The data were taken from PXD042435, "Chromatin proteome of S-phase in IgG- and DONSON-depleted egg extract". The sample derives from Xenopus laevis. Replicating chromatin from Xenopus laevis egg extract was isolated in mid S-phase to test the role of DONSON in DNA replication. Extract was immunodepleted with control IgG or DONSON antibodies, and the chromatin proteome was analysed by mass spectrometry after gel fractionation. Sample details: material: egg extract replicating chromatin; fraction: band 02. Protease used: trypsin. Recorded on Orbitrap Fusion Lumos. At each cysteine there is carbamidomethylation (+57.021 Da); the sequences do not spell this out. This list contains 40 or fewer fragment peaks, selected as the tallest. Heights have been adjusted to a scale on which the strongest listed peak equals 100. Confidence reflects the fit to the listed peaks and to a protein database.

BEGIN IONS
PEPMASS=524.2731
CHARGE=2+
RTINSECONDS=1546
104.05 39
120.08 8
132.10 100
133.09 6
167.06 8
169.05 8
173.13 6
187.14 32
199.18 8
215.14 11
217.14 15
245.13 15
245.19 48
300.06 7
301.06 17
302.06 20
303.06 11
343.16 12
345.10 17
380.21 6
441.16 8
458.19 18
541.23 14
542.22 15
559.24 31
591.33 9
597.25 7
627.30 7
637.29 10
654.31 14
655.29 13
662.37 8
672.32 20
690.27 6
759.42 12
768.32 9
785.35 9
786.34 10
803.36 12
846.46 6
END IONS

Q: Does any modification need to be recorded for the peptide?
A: No modifications to list.

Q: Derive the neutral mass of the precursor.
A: The calculation (m/z − 1.00728) × 2 returns 1046.532 Da.

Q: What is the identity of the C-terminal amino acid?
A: Leucine or isoleucine, L/I.

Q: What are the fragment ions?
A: {"y1": 132.10, "y2": 245.19, "b2": 215.14, "b5": 559.24, "b6": 672.32, "b7": 803.36, "b5-H2O": 541.23, "b6-H2O": 654.31, "b6-NH3": 655.29, "b7-H2O": 785.35, "b7-NH3": 786.34, "a2": 187.14, "int(IM-CO)": 217.14, "int(IM)": 245.13, "int(LDN)": 343.16, "int(DND)": 345.10, "int(LDND)": 458.19, "immonium M": 104.05}

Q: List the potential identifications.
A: TLDNDIMLI - 0.95

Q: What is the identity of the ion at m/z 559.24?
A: m/z 559.24 is identified as b5, representing the first 5 residues (TLDND), charge 1+.